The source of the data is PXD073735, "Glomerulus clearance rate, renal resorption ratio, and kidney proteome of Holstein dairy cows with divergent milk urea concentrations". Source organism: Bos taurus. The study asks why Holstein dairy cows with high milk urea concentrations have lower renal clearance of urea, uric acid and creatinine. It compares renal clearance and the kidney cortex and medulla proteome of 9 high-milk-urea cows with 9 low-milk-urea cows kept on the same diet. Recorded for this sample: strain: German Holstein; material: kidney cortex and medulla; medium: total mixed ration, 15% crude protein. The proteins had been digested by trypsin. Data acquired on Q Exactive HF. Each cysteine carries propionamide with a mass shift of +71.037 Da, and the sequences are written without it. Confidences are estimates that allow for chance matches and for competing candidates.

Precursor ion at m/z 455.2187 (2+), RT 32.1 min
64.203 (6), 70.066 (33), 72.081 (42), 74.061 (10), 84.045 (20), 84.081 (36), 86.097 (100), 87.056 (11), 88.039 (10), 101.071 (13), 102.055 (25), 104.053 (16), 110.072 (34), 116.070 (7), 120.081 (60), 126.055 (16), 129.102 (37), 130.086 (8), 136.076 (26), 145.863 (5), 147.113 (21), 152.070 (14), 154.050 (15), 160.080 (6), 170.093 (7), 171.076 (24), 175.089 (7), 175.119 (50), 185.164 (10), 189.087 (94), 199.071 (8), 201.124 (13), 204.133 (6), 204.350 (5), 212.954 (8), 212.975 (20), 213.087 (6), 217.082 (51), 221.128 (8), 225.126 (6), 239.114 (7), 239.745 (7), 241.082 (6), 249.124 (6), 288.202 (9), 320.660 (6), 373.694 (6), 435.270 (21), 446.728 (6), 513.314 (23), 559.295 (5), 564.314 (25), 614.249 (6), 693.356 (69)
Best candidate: SEEEFIR 0.99
Modified residues: none; Formula: C39H60N10O15; Calculated monoisotopic mass: 908.4240 Da; Bond coverage: 5 of 6; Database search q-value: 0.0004; Measured neutral mass: 908.423 Da
Marked peaks:
64.203 6 n/a
70.066 33 n/a
72.081 42 n/a
74.061 10 n/a
84.045 20 immonium E-H2O
84.081 36 n/a
86.097 100 immonium L/I
87.056 11 n/a
88.039 10 n/a
101.071 13 n/a
102.055 25 immonium E
104.053 16 n/a
110.072 34 n/a
116.070 7 n/a
120.081 60 immonium F
126.055 16 n/a
129.102 37 n/a
130.086 8 n/a
136.076 26 n/a
145.863 5 n/a
147.113 21 n/a
152.070 14 n/a
154.050 15 n/a
160.080 6 n/a
170.093 7 n/a
171.076 24 n/a
175.089 7 n/a
175.119 50 y1
185.164 10 n/a
189.087 94 a2
199.071 8 b2-H2O
201.124 13 n/a
204.133 6 n/a
204.350 5 n/a
212.954 8 n/a
212.975 20 n/a
213.087 6 n/a
217.082 51 b2
221.128 8 n/a
225.126 6 n/a
239.114 7 n/a
239.745 7 n/a
241.082 6 n/a
249.124 6 n/a
288.202 9 y2
320.660 6 n/a
373.694 6 n/a
435.270 21 y3
446.728 6 n/a
513.314 23 n/a
559.295 5 n/a
564.314 25 y4
614.249 6 n/a
693.356 69 y5